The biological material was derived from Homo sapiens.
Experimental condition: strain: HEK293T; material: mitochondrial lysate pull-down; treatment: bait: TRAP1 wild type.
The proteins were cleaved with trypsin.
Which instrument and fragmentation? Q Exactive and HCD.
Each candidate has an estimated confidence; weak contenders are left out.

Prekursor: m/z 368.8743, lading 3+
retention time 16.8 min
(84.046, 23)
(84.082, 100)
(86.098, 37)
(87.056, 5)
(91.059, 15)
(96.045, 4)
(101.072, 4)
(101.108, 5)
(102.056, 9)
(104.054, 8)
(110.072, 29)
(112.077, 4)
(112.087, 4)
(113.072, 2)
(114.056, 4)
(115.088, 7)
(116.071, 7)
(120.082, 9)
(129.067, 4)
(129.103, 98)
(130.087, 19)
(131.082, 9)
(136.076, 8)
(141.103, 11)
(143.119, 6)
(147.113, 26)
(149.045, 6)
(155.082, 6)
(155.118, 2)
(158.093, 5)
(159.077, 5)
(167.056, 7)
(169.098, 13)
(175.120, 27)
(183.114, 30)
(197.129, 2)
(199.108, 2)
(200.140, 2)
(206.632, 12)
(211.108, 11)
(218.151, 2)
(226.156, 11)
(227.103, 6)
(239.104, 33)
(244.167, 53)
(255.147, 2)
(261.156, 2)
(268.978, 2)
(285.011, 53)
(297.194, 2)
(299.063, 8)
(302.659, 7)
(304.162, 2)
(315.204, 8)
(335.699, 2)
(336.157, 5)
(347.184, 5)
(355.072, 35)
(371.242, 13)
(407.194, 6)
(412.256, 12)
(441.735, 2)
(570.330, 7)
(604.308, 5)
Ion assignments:
y1+: 147.113
y2+: 244.167
y3+: 315.204
y4+: 412.256
y4++: 206.632
y6+: 570.330
b2+: 239.104
b3+: 336.157
b4+: 407.194
b7++: 347.184
y1-H2O+: 129.103
y1-NH3+: 130.087
y2-H2O+: 226.156
y3-H2O+: 297.194
b6-H2O+: 604.308
b6-H2O++: 302.659
a2+: 211.108
imm K-NH3: 84.082
imm K: 101.108
Assignment: (+26.02)-PDPAKSAPAPK (prob. 0.85)
Theoretical neutral mass: 1103.5975 Da
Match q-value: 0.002
Precursor neutral mass: 1103.601 Da